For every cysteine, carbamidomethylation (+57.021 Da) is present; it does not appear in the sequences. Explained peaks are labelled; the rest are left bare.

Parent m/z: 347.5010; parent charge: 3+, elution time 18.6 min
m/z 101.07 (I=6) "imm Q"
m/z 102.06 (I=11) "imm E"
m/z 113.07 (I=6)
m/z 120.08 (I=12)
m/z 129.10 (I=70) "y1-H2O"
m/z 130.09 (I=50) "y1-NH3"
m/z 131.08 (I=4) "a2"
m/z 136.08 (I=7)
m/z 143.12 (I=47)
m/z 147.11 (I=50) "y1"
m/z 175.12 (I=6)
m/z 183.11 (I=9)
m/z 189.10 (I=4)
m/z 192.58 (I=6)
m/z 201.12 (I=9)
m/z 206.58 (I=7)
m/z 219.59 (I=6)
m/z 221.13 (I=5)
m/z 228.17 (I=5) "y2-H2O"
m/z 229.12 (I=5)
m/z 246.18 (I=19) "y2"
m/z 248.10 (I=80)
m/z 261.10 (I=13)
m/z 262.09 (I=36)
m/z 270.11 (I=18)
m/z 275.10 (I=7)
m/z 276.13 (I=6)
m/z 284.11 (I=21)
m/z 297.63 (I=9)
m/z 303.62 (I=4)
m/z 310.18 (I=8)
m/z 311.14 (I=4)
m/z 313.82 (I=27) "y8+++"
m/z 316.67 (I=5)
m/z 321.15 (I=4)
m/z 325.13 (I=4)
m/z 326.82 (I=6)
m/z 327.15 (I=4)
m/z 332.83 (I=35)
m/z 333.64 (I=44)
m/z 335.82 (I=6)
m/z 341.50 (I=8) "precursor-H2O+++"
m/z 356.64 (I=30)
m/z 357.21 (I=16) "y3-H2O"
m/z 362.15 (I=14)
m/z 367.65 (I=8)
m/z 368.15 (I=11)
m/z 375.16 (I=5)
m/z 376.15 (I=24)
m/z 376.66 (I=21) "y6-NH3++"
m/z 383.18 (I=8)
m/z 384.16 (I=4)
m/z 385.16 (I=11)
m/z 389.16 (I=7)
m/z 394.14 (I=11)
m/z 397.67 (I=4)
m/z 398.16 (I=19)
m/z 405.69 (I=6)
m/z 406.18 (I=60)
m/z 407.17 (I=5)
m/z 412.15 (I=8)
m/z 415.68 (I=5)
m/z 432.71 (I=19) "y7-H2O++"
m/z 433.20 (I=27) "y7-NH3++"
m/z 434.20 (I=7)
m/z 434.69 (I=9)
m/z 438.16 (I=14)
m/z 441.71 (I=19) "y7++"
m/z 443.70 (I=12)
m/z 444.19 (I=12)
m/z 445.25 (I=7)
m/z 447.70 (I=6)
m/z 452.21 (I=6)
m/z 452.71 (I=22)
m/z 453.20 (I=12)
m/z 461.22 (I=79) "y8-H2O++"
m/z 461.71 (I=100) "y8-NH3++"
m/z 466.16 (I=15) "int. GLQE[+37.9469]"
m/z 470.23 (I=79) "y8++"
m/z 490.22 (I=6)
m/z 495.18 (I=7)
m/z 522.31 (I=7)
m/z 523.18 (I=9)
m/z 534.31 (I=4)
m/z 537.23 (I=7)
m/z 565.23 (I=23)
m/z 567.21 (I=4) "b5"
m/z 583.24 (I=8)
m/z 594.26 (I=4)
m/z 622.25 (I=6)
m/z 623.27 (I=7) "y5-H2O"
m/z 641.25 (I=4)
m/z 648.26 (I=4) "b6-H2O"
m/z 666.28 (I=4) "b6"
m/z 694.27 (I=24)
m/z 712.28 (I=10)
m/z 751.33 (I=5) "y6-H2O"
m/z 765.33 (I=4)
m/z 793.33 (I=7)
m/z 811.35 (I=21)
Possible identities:
1. TGLQEVEVK + a calcium ion in place of two protons (+37.947 Da) (site open) (prob. 0.90)
Protein's organism: Homo sapiens

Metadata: Species listed for the study: Mycobacterium tuberculosis and Homo sapiens. Experimental condition: material: blood plasma; extract: FASP tryptic digest. The protease used was trypsin. The instrument was Q Exactive, and the fragmentation method was HCD.